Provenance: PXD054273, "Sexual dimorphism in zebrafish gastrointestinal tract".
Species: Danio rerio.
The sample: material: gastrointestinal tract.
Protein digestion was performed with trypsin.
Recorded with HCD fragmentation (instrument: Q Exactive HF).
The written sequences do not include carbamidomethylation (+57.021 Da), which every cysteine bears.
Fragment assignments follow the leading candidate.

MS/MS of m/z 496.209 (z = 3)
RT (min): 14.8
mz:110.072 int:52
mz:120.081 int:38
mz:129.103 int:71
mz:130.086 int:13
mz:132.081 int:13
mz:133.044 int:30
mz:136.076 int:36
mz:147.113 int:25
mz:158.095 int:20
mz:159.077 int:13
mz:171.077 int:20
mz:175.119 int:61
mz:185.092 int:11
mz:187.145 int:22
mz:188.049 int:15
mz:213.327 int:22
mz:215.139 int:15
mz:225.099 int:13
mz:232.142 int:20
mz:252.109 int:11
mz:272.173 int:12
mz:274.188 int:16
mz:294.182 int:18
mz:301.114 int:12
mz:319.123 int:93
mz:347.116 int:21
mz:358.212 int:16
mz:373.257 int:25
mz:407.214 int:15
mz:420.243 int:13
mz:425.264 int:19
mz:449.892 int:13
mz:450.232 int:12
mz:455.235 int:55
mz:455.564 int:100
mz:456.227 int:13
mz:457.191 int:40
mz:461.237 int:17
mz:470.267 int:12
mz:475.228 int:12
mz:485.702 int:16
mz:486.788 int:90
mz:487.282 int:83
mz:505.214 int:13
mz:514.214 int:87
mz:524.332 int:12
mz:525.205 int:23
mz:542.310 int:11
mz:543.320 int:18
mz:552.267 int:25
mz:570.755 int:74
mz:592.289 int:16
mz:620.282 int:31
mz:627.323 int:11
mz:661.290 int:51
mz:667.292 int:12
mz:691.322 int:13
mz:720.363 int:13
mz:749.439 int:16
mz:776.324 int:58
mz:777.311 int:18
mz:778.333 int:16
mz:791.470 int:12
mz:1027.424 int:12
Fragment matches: 175.119 y1, 232.142 y2, 475.228 y4, 661.290 y6, 776.324 y7, 457.191 y8++, 485.702 y9++, 1027.424 y10, 514.214 y10++, 570.755 y11++, 347.116 b2, 158.095 y1-NH3, 505.214 y10-H2O++, 133.044 a1, 319.123 a2, 252.109 GGH internal, 301.114 GEN internal, 110.072 immonium H
Suggested sequence: CWIGGHDGENEGR
Assignment confidence: 99%
Competing matches: none in contention
Modified residues: only the fixed ones | Calculated mass: 1485.6055 Da | Intensity explained: 38% | Cleavages seen: 9 of 12 | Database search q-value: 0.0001 | Source protein: Uncharacterized protein isoform X1 (zgc:172053, A0AC58GCQ5) | Residues: 84-96 | Neutral mass: 1485.605 Da